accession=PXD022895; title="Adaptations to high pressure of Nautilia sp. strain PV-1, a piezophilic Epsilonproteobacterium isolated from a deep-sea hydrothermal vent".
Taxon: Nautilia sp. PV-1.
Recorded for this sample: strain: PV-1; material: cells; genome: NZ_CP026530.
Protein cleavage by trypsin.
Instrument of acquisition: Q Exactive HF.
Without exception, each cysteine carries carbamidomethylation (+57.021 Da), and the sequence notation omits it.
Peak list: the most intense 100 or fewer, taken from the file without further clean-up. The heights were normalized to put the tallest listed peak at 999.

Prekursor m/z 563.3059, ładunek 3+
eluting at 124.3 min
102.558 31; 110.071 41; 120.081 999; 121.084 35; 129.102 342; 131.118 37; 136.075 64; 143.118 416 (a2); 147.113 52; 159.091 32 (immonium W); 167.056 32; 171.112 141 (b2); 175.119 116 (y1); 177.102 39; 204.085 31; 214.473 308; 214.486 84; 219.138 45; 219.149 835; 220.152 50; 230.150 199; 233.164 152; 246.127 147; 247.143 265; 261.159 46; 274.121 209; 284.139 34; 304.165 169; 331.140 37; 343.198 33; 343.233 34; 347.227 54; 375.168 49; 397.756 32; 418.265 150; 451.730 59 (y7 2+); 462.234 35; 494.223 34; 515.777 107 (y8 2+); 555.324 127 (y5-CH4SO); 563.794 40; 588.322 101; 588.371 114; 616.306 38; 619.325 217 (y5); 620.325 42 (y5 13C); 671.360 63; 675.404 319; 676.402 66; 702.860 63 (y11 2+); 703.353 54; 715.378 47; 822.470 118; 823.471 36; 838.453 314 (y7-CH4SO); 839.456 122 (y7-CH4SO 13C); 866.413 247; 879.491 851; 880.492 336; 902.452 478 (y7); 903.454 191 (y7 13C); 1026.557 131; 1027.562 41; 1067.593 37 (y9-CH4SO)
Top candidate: GLLCITKPWPSM(+15.99)IR
Confidence: fairly confident
PTMs: oxidation on M12; Elemental formula: C76H126N20O19S2; Monoisotopic mass: 1686.8950 Da; Precursor mass error: +0.5 ppm; Matched intensity: 25%; Stretches of unproven order: G1-L2, C4-T6, P8-W9, P10-I13